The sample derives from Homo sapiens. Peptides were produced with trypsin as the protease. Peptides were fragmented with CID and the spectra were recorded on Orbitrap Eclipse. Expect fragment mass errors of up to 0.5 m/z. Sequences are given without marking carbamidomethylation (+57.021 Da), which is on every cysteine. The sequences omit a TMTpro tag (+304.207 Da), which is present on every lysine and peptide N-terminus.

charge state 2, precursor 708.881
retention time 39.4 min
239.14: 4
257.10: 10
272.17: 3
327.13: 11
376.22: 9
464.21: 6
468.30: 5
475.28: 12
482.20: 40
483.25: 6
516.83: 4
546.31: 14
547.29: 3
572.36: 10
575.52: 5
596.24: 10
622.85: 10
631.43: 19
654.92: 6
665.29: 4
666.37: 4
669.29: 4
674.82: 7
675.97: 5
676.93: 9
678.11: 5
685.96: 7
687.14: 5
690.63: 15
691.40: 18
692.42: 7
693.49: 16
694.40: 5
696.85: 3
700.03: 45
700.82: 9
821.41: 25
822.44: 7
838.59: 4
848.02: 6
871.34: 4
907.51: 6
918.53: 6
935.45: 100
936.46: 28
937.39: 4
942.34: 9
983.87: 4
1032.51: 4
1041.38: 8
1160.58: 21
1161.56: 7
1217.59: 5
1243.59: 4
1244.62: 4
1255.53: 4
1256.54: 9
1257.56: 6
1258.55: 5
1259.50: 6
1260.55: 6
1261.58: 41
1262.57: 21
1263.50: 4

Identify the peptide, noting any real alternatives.
AVAFQNPQTH, probability 0.99

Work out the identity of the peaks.
y2-H2O 239.14; y2 257.10; b1 376.22; y4-H2O 464.21; b2 475.28; y4 482.20; y4 M+1 483.25; b3 546.31; b3 M+1 547.29; y5 596.24; b4 693.49; b4 M+1 694.40; precursor-H2O^2 700.03; b5 821.41; b5 M+1 822.44; y7 871.34; a6 907.51; b6-NH3 918.53; b6 935.45; b6 M+1 936.46; y8 942.34; b7 1032.51; y9 1041.38; b8 1160.58; b8 M+1 1161.56; b9-H2O 1243.59; b9-NH3 1244.62; b9 1261.58; b9 M+1 1262.57